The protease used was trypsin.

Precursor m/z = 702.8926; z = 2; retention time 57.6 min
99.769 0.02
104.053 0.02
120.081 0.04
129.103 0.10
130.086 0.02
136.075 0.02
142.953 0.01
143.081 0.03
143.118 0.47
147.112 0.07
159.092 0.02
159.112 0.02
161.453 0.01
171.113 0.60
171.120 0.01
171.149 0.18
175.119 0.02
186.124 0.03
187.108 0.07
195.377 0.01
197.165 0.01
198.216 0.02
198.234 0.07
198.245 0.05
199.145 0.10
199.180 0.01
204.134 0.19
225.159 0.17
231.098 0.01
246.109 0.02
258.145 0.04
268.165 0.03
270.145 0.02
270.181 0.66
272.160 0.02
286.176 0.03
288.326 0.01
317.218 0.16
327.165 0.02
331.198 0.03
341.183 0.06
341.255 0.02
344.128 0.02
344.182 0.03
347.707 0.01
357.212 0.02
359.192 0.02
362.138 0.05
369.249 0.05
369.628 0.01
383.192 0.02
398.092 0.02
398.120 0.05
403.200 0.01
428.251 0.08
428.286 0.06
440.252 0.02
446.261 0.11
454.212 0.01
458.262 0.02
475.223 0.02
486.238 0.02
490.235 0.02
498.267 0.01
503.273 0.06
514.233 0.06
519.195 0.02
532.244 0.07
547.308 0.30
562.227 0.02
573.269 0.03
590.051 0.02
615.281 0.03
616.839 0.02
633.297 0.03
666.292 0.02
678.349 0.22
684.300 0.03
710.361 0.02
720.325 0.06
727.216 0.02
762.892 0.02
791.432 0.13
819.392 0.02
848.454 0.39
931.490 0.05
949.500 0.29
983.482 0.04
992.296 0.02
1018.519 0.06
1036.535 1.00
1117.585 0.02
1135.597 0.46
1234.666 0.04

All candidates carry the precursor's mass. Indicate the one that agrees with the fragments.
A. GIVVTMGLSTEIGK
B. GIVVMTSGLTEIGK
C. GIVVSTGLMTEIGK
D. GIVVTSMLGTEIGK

The answer is C, GIVVSTGLMTEIGK. How many b and y ions does each candidate match? 11 for A, 11 for B, 15 for C and 12 for D.

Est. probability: 0.99
Annotated peaks: 104.053 [immonium M], 129.103 [y1-H2O], 130.086 [y1-NH3], 143.118 [a2], 147.112 [y1], 171.113 [b2], 171.149 [internal-VV-CO], 186.124 [y2-H2O], 187.108 [y2-NH3], 199.145 [internal-VV], 204.134 [y2], 231.098 [internal-TE], 246.109 [internal-STG], 268.165 [internal-VVS-H2O], 270.181 [b3], 272.160 [internal-TGL], 286.176 [internal-VVS], 317.218 [y3], 341.255 [a4], 344.128 [internal-MTE-H2O], 344.182 [internal-TEI], 359.192 [internal-STGL], 362.138 [internal-MTE], 369.249 [b4], 403.200 [internal-TGLM], 428.251 [y4-H2O], 446.261 [y4], 475.223 [internal-LMTE], 547.308 [y5], 678.349 [y6], 791.432 [y7], 848.454 [y8], 931.490 [y9-H2O], 949.500 [y9], 1018.519 [y10-H2O], 1036.535 [y10], 1117.585 [y11-H2O], 1135.597 [y11], 1234.666 [y12]